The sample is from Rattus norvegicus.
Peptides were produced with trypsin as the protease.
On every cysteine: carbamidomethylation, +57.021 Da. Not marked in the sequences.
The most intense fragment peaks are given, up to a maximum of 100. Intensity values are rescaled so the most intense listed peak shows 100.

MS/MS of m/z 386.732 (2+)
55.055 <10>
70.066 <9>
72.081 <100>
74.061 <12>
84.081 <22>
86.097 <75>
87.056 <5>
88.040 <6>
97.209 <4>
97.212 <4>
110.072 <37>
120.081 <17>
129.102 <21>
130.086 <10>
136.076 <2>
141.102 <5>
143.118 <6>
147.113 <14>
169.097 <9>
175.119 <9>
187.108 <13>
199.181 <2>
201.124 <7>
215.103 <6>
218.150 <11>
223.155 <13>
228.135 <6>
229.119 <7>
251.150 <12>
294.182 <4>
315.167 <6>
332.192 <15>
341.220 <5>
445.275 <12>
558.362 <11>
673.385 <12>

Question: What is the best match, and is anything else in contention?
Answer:
* VDIINAK (0.99)

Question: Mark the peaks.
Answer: V immonium (72.081); K-NH3 immonium (84.081); L/I immonium (86.097); N immonium (87.056); D immonium (88.040); y1-H2O (129.102); y1-NH3 (130.086); y1 (147.113); a2 (187.108); y2-NH3 (201.124); b2 (215.103); y2 (218.150); int IN (228.135); int DI (229.119); y3-NH3 (315.167); y3 (332.192); int IIN (341.220); y4 (445.275); y5 (558.362); y6 (673.385)

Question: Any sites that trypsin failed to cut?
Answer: Zero.

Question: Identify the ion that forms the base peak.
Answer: The peak at m/z 72.081 is the ion V immonium, which here means the immonium ion of valine.

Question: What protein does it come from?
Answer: Triosephosphate isomerase (Tpi1, P48500), residues 242 to 248 (not unique: other genes encoding it, 2).

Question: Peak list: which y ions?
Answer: y1, y2, y3, y4, y5 and y6.